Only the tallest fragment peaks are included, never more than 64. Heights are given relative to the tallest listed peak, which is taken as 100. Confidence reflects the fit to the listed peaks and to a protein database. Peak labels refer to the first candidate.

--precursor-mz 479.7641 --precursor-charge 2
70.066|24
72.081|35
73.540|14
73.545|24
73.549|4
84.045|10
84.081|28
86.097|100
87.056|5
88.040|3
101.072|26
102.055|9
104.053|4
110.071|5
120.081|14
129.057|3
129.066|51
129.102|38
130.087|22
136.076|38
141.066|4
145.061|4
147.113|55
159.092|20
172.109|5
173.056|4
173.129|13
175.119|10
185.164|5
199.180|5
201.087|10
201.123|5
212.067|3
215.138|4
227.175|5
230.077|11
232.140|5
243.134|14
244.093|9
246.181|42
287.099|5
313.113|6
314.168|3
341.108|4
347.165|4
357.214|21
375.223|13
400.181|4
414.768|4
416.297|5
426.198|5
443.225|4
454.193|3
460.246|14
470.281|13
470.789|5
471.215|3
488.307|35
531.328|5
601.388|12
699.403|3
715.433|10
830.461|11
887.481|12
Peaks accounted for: 147.113 is y1, 246.181 is y2, 375.223 is y3, 488.307 is y4, 601.388 is y5, 715.433 is y6, 830.461 is y7, 887.481 is y8, 129.066 is b2, 244.093 is b3, 471.215 is b5, 129.102 is y1-H2O, 130.087 is y1-NH3, 357.214 is y3-H2O, 341.108 is b4-NH3, 454.193 is b5-NH3, 101.072 is a2, 443.225 is a5, 145.061 is internal GD-CO, 173.056 is internal GD, 199.180 is internal LL-CO, 215.138 is internal LE-CO, 227.175 is internal LL, 230.077 is internal DN, 243.134 is internal LE, 287.099 is internal GDN, 400.181 is internal GDNL, 72.081 is V immonium, 84.045 is E-H2O immonium, 84.081 is K-NH3 immonium, 86.097 is L/I immonium, 87.056 is N immonium, 88.040 is D immonium, 102.055 is E immonium
Peptide call: AGDNLLEVK
Match probability: 0.99
Alternative assignments: none close
Modified residues: none
Mass error: +0.6 ppm
Share of listed intensity explained: 69%
Backbone bonds with an ion: 8 of 8
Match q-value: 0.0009
Peptide ends: one end was not made by the enzyme

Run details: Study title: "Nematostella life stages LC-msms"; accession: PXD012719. This sample is of Nematostella vectensis origin. Proteolysis: trypsin. Instrument and fragmentation method: Q Exactive, HCD.